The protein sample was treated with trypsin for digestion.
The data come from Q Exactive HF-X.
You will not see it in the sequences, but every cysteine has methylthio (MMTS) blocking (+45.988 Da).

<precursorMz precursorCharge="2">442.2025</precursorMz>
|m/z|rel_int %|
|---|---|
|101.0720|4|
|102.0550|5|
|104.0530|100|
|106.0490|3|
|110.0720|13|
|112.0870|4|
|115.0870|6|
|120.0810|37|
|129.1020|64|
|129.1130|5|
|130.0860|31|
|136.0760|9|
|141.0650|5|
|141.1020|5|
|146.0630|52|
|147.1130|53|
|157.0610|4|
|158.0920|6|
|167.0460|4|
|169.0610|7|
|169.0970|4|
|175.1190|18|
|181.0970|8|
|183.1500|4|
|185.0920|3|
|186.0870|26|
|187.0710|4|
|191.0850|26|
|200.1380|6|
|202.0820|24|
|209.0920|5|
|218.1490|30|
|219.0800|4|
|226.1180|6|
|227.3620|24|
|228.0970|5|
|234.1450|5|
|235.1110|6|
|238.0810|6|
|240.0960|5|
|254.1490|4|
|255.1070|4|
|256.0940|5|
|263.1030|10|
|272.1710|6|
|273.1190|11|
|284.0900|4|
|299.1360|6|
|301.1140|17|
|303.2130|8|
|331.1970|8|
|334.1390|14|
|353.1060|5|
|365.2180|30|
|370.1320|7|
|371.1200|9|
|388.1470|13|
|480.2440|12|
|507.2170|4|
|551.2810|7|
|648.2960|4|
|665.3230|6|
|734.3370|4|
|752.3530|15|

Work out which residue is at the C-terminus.
The residue is lysine (K).

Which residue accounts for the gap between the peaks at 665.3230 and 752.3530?
The gap amounts to 87.0300; the matching residue is serine (S) at residue mass 87.0320.

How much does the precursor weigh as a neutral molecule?
Taking the proton mass 1.00728 off the m/z and then multiplying by 2 gives 882.390 Da.

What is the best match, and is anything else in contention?
1) MSNADFAK (confidence 0.99)

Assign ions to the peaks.
M immonium at 104.0530 | y1-18 at 129.1020 | y1 at 147.1130 | F immonium at 120.0810 | y1-17 at 130.0860 | y2 at 218.1490 | y3 at 365.2180 | internal-NA at 186.0870 | a2 at 191.0850 | internal-SN at 202.0820 | internal-NAD at 301.1140 | y7 at 752.3530 | internal-ADF at 334.1390 | internal-SNAD at 388.1470 | y4 at 480.2440 | internal-SNA at 273.1190 | internal-DF at 263.1030 | y5 at 551.2810 | internal-NA-28 at 158.0920 | y6 at 665.3230 | y2-18 at 200.1380 | internal-SNA-18 at 255.1070 | b2 at 219.0800 | y7-18 at 734.3370 | internal-AD at 187.0710 | y6-17 at 648.2960

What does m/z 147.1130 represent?
The m/z 147.1130 peak is y1, meaning the last residue (K), charge 1+.

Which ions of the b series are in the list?
b2.

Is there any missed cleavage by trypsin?
Missed cleavages: none.